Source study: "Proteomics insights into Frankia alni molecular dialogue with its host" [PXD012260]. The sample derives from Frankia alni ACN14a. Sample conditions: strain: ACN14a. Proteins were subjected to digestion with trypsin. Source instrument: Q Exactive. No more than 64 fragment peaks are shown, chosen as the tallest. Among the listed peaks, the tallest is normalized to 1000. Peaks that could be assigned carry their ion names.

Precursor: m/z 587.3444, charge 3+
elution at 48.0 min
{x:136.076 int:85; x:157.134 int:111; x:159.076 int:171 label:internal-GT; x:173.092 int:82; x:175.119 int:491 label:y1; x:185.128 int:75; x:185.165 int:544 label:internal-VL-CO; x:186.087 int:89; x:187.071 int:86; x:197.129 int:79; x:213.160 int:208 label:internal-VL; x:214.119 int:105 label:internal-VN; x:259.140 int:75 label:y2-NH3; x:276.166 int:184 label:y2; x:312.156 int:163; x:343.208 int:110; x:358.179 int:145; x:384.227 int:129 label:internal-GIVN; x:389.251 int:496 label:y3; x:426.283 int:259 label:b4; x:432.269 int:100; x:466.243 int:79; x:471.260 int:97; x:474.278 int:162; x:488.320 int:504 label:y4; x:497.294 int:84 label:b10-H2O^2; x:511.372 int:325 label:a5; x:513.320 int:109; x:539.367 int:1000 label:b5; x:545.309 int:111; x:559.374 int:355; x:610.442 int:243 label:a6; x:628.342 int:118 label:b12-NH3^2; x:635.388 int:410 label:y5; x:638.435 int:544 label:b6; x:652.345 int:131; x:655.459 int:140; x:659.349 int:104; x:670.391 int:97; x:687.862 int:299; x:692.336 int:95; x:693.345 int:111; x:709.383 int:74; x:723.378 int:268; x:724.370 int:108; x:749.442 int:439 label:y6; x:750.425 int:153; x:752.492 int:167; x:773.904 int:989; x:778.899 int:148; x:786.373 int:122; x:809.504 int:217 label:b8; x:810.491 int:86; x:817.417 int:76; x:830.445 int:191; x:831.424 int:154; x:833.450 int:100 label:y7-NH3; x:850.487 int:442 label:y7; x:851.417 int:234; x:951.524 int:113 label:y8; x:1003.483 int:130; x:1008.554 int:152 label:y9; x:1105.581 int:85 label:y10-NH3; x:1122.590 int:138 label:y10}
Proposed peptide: RVLGIVNGTTNFVLTR
Probability: 99%
Modified residues: none; Formula: C78H134N24O22; Share of listed intensity explained: 56%; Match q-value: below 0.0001; Protein's organism: Frankia alni; Order taken from the database: R1-G4